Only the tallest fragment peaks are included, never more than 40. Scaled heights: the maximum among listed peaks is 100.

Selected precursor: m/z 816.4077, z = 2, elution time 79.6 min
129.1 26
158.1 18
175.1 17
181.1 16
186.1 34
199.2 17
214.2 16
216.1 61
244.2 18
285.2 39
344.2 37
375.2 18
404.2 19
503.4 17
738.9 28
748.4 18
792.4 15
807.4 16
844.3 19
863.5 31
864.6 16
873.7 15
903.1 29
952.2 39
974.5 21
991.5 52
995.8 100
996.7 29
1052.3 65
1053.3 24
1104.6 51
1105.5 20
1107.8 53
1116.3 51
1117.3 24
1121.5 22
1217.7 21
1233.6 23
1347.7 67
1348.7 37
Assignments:
175.1 y1 +R
375.2 y3 +SI
748.4 y6 +ELM
863.5 y7 +D
991.5 y8 +Q
1104.6 y9 +L
1233.6 y10 +E
1347.7 y11 +N
186.1 b2 +NA
285.2 b3 +V
974.5 y8-NH3
158.1 a2 or y1-NH3
807.4 prec-H2O++
864.6 y7 isotope
1105.5 y9 isotope
1348.7 y11 isotope
Best match: NAVNELQDELMSIR (confidence 99%)
PTMs: none | Formula: C67H114N20O25S | Monoisotopic mass: 1630.7985 Da | Error: +1.5 ppm | Share of listed intensity explained: 39% | Cleavages seen: 9 of 13 | Source protein: Ecotropic viral integration site 5 protein (Evi5, P97366) | Residues: 557-570 | Species: Mus musculus | Measured neutral mass: 1630.801 Da | Order taken from the database: N1-A2, E9-M11, S12-I13

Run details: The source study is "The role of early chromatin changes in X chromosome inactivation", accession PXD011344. The biological material was derived from Mus musculus. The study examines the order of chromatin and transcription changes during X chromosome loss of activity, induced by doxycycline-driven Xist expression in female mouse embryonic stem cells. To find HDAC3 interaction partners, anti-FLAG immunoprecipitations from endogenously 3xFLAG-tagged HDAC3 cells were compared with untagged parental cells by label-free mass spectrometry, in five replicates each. The sample: strain: TX1072 female embryonic stem cell line or derived clone; material: embryonic stem cell nuclear extract; extract: anti-FLAG immunoprecipitation, on-bead digest. The protease here was trypsin. Acquisition details: instrument Orbitrap Fusion, fragmentation HCD. The fragment scans are low resolution (about ±0.5 m/z).